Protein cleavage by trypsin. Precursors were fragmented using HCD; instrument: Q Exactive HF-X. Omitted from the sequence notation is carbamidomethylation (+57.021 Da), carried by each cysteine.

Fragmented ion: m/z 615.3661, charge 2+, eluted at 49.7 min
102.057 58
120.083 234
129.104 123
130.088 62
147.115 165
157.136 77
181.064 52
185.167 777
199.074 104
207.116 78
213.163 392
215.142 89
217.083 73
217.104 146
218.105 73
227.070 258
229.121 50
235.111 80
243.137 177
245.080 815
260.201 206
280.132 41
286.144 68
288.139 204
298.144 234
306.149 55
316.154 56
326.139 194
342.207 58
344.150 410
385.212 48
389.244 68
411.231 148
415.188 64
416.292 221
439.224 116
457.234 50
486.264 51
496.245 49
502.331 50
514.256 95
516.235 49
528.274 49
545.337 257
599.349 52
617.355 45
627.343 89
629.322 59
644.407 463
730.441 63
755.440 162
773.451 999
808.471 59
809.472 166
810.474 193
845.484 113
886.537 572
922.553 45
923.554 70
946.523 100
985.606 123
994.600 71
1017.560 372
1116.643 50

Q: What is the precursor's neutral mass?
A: The neutral mass is 1228.718 Da, from (m/z − 1.00728) × 2.

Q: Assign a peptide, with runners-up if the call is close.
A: IVATDIDIIEK (confidence 0.90)

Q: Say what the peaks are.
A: 102.06 -> imm. E, 129.10 -> y1-H2O, 130.09 -> y1-NH3, 147.12 -> y1, 185.17 -> a2, 213.16 -> b2, 342.21 -> internal IDI, 389.24 -> y3, 502.33 -> y4, 599.35 -> y5-H2O, 617.36 -> y5, 730.44 -> y6, 946.52 -> y8, 1017.56 -> y9
Likely interfering peptide: EDVIEVEGVIK [z=2] - 245.08 -> b2, 260.20 -> y2, 344.15 -> b3, 416.29 -> y4, 457.23 -> b4, 545.34 -> y5, 644.41 -> y6, 773.45 -> y7, 886.54 -> y8, 985.61 -> y9